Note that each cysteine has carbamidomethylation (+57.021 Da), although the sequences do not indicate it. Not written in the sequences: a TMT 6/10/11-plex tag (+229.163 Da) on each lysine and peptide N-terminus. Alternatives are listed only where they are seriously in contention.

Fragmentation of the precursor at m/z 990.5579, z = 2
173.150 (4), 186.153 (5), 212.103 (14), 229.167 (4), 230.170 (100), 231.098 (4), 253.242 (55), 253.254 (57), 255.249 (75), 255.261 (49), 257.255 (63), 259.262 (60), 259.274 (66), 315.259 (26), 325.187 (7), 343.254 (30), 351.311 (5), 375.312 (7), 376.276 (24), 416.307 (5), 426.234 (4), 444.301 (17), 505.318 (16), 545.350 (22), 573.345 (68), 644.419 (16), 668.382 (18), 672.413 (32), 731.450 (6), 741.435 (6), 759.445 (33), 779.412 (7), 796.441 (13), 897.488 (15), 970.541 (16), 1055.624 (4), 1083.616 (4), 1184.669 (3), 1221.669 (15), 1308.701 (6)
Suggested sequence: LTEVSPNLTQYEK (prob. 0.99)
Elemental formula: C83[13C]8H148N18[15N]2O28 | Calculated mass: 1979.0981 Da | Mass error: +1.6 ppm | Share of listed intensity explained: 52% | Bonds covered: 11 of 12 | Organism: Mytilus galloprovincialis
Explained peaks: {"y1": 376.276, "y2": 505.318, "y3": 668.382, "y4": 796.441, "y5": 897.488, "y8": 1221.669, "y9": 1308.701, "b1": 343.254, "b2": 444.301, "b3": 573.345, "b4": 672.413, "b5": 759.445, "b7": 970.541, "b8": 1083.616, "b9": 1184.669, "y4-NH3": 779.412, "b5-H2O": 741.435, "a1": 315.259, "a2": 416.307, "a3": 545.350, "a4": 644.419, "a5": 731.450, "a8": 1055.624, "internal PNL": 325.187, "internal PNLT": 426.234, "tag ion": 230.170}

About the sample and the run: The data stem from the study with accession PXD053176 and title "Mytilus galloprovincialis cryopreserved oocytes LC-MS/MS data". Origin (species): Mytilus galloprovincialis. The study tests how two cryoprotectants, dimethyl sulfoxide and ethylene glycol, affect Mediterranean mussel oocytes, either alone with flash freezing or followed by monitored slow freezing, against seawater controls. Oocytes from four females were split into five treatments. The 20 samples were TMT-labelled and pooled, so each run holds a mix of conditions. Sample details: material: oocytes; multiplexed conditions: seawater control, DMSO 1.5 M, ethylene glycol 1.5 M, each cryoprotectant with flash freezing or monitored slow freezing; fraction: 4. Digestion protease: trypsin. Measurements were performed with LTQ Orbitrap Elite as the instrument.